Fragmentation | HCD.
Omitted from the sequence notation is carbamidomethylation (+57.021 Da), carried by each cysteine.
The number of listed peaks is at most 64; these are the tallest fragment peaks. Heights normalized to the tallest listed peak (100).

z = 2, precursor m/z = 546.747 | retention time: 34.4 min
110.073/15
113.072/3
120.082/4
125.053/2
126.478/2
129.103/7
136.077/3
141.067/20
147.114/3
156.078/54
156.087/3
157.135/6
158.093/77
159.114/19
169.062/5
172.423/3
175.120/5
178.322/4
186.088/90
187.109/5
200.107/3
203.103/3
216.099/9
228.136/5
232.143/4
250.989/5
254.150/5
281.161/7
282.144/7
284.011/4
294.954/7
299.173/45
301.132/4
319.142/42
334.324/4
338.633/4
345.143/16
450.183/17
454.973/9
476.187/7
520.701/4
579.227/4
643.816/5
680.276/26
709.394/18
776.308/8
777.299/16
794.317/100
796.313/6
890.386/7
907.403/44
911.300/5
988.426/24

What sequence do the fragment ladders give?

With m/z 546.747 and charge 2+, the precursor has a neutral mass of 1091.479 Da.

y ladder as read from the C-terminus, with water plus a proton (19.018) as the base:
y1 156.078: +137.060 = H
y2 319.142: +163.064 = Y
y3 450.183: +131.041 = M
y4 579.227: +129.044 = E
y5 680.276: +101.049 = T
y6 794.317: +114.041 = N
y7 907.403: +113.086 = L/I
Step from the last y ion to MH+: 185.08 = a mass that would fit A + N, or G + Q

Reading from the N-terminal end, the b series starts at a proton (1.007):
b2 186.088: +185.081 = a mass that would fit A + N, or G + Q
b3 299.173: +113.085 = L/I

Partial sequence: [gap 185.081]LNTEMYH. L is written for L/I.

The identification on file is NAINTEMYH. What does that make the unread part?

185.081 = NA (calculated 185.080)
Total: 1091.471 Da calculated, 1091.479 Da from the precursor.

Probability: 0.99
Annotated peaks:
156.078  y1
319.142  y2
450.183  y3
579.227  y4
680.276  y5
794.317  y6
907.403  y7
186.088  b2
299.173  b3
301.132  y2-H2O
776.308  y6-H2O
169.062  b2-NH3
281.161  b3-H2O
282.144  b3-NH3
158.093  a2
216.099  internal NT
228.136  internal IN
345.143  internal NTE
476.187  internal NTEM
110.073  imm. H
136.077  imm. Y